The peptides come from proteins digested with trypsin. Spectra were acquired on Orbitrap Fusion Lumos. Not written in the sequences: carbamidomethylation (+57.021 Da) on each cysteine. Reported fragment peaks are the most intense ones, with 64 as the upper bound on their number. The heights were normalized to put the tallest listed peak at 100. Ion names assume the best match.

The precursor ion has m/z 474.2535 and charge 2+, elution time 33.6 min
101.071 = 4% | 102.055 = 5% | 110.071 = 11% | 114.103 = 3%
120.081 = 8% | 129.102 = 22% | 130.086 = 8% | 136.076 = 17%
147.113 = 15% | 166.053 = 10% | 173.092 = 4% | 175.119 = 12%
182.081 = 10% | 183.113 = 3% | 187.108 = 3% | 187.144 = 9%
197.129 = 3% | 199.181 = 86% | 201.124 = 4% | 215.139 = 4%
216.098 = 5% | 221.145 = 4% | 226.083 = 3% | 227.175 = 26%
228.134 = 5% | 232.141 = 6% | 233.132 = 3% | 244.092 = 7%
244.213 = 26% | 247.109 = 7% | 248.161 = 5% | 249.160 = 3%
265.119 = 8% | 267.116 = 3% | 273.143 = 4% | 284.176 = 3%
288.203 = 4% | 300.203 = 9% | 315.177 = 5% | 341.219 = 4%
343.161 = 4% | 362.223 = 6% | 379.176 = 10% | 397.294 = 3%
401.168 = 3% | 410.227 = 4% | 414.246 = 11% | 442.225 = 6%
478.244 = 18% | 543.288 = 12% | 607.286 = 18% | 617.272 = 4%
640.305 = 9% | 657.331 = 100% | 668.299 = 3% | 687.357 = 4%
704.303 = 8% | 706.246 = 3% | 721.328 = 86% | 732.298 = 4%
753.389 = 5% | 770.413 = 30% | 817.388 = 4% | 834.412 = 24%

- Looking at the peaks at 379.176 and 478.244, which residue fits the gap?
  A difference of 99.068 is observed; it matches valine (V), residue mass 99.068.

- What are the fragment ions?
  immonium E at 102.055, y1 at 175.119, a2 at 199.181, b2 at 227.175, y2 at 232.141, y3-CH4SO at 315.177, b3 at 341.219, internal NEV at 343.161, y3 at 379.176, y4-CH4SO at 414.246, y4 at 478.244, y5-CH4SO at 543.288, y5 at 607.286, y6-CH4SO at 657.331, y6-NH3 at 704.303, y6 at 721.328, y7-CH4SO at 770.413, y7-NH3 at 817.388, y7 at 834.412

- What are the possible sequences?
  ILNEVM[Oxidation]GR
Est. probability: 99%
Could also be: n/a

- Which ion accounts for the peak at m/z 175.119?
  The peak at m/z 175.119 is assigned to y1, which represents the last residue (R), charge 1+.

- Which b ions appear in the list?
  b2 and b3.

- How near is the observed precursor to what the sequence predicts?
  Theoretical m/z = 474.2526, thus error = +1.9 ppm.